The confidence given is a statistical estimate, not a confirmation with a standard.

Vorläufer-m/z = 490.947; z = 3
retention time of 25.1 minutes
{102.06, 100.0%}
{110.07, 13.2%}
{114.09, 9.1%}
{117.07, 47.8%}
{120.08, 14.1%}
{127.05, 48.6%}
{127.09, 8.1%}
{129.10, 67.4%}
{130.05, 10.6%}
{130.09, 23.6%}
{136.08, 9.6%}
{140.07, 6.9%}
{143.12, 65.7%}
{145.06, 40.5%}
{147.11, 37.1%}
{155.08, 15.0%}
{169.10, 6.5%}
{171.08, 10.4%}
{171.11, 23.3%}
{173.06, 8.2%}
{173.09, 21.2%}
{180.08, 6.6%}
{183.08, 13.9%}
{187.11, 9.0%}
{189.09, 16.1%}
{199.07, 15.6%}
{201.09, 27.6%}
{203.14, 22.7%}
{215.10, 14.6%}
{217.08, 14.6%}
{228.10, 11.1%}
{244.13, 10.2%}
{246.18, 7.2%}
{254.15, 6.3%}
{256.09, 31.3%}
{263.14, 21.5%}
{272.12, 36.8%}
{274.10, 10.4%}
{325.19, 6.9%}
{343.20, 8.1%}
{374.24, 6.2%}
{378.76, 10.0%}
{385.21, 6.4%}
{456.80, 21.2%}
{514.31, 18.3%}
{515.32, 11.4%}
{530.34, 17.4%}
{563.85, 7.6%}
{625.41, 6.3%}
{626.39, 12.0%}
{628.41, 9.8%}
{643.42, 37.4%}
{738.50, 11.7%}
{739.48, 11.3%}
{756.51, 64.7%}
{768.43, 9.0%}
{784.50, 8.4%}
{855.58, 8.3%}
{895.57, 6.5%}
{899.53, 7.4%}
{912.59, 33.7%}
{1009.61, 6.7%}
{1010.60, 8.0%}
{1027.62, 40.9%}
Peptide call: GSEAVDGVIIRNLK
Confidence: 0.99
Modifications: none | Calculated mass: 1469.8202 Da | Bond coverage: 11 of 13 | Source protein: Inter-alpha-trypsin inhibitor heavy chain H1 (ITIH1, F6QX36) | Protein positions: 36-49 | Stretches of unproven order: G1-S2, N12-L13
Interpreted peaks: [(102.06, "immonium E"), (117.07, "a2"), (127.05, "b2-H2O"), (129.10, "y1-H2O"), (130.09, "y1-NH3"), (143.12, "int AV-CO"), (145.06, "b2"), (147.11, "y1"), (171.11, "int AV"), (173.06, "int DG"), (173.09, "int EA-CO"), (183.08, "int EA-H2O"), (187.11, "int VD-CO"), (189.09, "int SE-CO"), (199.07, "int SE-H2O"), (201.09, "int EA"), (215.10, "int VD"), (217.08, "int SE"), (256.09, "b3-H2O"), (272.12, "int VDG"), (274.10, "b3"), (374.24, "y3"), (378.76, "y6++"), (385.21, "int DGVI"), (456.80, "y8++"), (514.31, "y9++"), (530.34, "y4"), (563.85, "y10++"), (626.39, "y5-NH3"), (643.42, "y5"), (739.48, "y6-NH3"), (756.51, "y6"), (855.58, "y7"), (895.57, "y8-NH3"), (912.59, "y8"), (1009.61, "y9-H2O"), (1010.60, "y9-NH3"), (1027.62, "y9")]

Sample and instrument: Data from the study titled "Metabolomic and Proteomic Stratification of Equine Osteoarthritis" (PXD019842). The sample material stems from Equus caballus. Sample details: material: synovial fluid; extract: ProteoMiner depleted. Proteins were subjected to digestion with trypsin. The measurements were made on Q Exactive.